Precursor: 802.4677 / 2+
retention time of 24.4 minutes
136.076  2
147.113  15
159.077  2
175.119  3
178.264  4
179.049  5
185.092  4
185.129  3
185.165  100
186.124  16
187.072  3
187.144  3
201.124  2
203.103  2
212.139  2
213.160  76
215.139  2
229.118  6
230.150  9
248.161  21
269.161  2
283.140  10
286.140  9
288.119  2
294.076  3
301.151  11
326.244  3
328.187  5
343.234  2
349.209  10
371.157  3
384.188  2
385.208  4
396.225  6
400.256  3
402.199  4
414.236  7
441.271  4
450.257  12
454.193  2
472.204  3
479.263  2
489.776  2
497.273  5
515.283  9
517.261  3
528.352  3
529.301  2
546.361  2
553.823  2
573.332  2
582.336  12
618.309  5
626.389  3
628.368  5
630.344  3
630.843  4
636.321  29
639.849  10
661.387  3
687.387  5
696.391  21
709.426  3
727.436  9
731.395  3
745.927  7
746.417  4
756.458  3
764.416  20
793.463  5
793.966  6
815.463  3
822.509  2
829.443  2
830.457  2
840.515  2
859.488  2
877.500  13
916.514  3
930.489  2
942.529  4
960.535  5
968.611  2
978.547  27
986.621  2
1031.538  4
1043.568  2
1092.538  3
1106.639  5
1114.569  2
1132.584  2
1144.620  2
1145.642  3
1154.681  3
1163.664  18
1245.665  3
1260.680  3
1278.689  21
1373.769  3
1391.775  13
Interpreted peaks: 147.11 y1 +K | 248.16 y2 +T | 349.21 y3 +T | 450.26 y4 +T | 636.32 y6 +GE | 764.42 y7 +K | 877.50 y8 +L | 978.55 y9 +T | 489.78 y9²⁺ | 1106.64 y10 +K | 553.82 y10²⁺ | 1163.66 y11 +G | 582.34 y11²⁺ | 1278.69 y12 +N[Deamidated] | 639.85 y12²⁺ | 1391.78 y13 +I | 696.39 y13²⁺ | 745.93 y14²⁺ +V | 213.16 b2 +LV | 326.24 b3 +I | 441.27 b4 +N[Deamidated] | 626.39 b6 +GK | 727.44 b7 +T | 840.52 b8 +L | 968.61 b9 +K | 1154.68 b11 +GE | 628.37 b12²⁺ +T | 230.15 y2-H2O | 618.31 y6-H2O | 859.49 y8-H2O | 960.54 y9-H2O | 573.33 y11-H2O²⁺ | 1260.68 y12-H2O | 630.84 y12-H2O²⁺ | 1373.77 y13-H2O | 687.39 y13-H2O²⁺ | 709.43 b7-H2O | 822.51 b8-H2O | 185.17 a2 | 793.46 p-H2O²⁺ | 159.08 internal-GE-CO | 185.09 internal-TT-H2O | 186.12 internal-GK | 187.07 internal-GE | 187.14 internal-TL-CO | 201.12 internal-IN[Deamidated]-CO | 203.10 internal-TT | 215.14 internal-TL | 229.12 internal-IN[Deamidated] | 286.14 internal-IN[Deamidated]G | 288.12 internal-GET | 301.15 internal-N[Deamidated]GK | 328.19 internal-VIN[Deamidated] | 343.23 internal-KTL | 385.21 internal-VIN[Deamidated]G | 400.26 internal-GKTL | 402.20 internal-N[Deamidated]GKT | 414.24 internal-IN[Deamidated]GK | 793.97 p-H2O²⁺ iso1
Hits:
* LVIN[Deamidated]GKTLKGETTTK 99%
Calculated mass: 1602.9192 Da; Precursor mass error: +1.0 ppm; Share of listed intensity explained: 82%; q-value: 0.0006; Protein match: Immunoglobulin G-binding protein G (spg, P06654); Taxon: Streptococcus sp.; Precursor neutral mass: 1602.921 Da

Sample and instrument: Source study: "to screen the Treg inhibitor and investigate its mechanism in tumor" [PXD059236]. The sample comes from Homo sapiens. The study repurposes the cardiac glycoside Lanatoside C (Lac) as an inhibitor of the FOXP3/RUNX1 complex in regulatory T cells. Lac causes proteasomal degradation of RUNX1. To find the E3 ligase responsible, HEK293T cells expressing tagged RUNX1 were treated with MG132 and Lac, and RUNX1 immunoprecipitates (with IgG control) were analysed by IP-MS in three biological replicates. Experimental condition: strain: HEK293T expressing RUNX1-Clu-Myc; genotype: overexpression of RUNX1-Clu-Myc; treatment: MG132 then Lanatoside C; dose: MG132 5 µM; time: MG132 1 h, then Lanatoside C 6 h. Proteins were subjected to digestion with trypsin. The instrument was Orbitrap Fusion Lumos, and the fragmentation method was HCD.